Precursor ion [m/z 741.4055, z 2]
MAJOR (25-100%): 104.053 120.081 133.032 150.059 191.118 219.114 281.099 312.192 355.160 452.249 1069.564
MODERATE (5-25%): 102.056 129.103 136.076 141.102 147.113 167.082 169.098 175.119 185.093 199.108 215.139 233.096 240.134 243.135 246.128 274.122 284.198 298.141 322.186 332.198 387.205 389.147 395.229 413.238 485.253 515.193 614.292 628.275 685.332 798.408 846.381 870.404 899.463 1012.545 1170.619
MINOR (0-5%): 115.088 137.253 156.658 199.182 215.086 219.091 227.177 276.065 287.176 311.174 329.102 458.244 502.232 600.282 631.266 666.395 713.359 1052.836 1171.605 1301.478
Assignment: [+27.9949]-VALTGLTIAEYFR [85%]
Modified residues: formylation on the N-terminus | Chemical formula: C69H108N16O20 | Explained intensity: 29% | Bonds covered: 11 of 12 | Protein: ATP synthase subunit beta (SMACR_04164, A0A8S8ZKG8) | Organism: Sordaria macrospora | Measured neutral mass: 1480.796 Da | Residues the ladder does not order: V1-A2
Labelled peaks: 102.056 imm. E, 120.081 imm. F, 136.076 imm. Y, 175.119 y1, 199.108 b2, 284.198 a3, 312.192 b3, 322.186 y2, 395.229 b4-H2O, 413.238 b4, 452.249 b5-H2O, 485.253 y3, 614.292 y4, 685.332 y5, 798.408 y6, 899.463 y7, 1012.545 y8, 1069.564 y9, 1170.619 y10

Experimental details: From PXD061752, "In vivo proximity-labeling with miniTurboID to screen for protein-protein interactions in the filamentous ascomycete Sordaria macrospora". Origin (species): Sordaria macrospora. Experimental condition: material: mycelium, biotin affinity-enriched proteins; medium: Biomalt maize medium. Digestion protease: trypsin. Mass spectrometer: Q Exactive HF. Fragments with a clear isotope pattern were recalculated as singly charged ions.